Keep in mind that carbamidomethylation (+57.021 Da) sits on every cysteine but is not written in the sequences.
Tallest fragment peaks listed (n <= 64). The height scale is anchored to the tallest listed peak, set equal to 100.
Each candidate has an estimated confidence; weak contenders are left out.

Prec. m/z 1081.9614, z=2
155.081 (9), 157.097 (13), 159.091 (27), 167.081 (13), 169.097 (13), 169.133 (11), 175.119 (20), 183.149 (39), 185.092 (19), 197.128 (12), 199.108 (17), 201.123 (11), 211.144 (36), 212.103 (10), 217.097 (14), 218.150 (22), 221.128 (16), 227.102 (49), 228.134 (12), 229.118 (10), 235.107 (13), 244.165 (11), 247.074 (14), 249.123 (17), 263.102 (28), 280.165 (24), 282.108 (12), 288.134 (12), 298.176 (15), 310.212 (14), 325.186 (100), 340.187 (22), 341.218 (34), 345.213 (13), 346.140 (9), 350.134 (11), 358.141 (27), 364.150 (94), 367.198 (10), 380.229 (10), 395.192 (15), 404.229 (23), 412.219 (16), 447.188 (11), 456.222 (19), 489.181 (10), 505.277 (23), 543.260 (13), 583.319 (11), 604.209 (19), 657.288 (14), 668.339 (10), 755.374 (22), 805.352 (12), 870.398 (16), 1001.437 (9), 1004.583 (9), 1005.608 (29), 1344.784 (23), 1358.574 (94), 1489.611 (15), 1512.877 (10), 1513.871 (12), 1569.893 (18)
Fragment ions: 218.150 [y2+ +AK]; 404.229 [y3+ +W]; 505.277 [y4+ +T]; 668.339 [y5+ +Y]; 755.374 [y6+ +S]; 870.398 [y7+ +D]; 1001.437 [y8+ +M]; 1358.574 [y11+ +PEM]; 1489.611 [y12+ +M]; 263.102 [b2+ +FD]; 350.134 [b3+ +S]; 447.188 [b4+ +P]; 805.352 [b7+ +LNM]; 201.123 [y2-NH3+]; 657.288 [b6-NH3+]; 235.107 [a2+]; 280.165 [internal SPL-H2O]; 298.176 [internal SPL]; 325.186 [internal PLN]; 358.141 [internal MPE]; 412.219 [internal SPLN]; 489.181 [internal MPEM]; 604.209 [internal PEMMD]; 159.091 [imm. W]
Ranking:
1. FDSPLNMPEMMDSYTWAK (confidence 90%)
Calculated mass: 2161.9159 Da; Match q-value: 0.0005

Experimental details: Peptides were generated by digestion with trypsin. MS instrument: Q Exactive | fragmentation: HCD.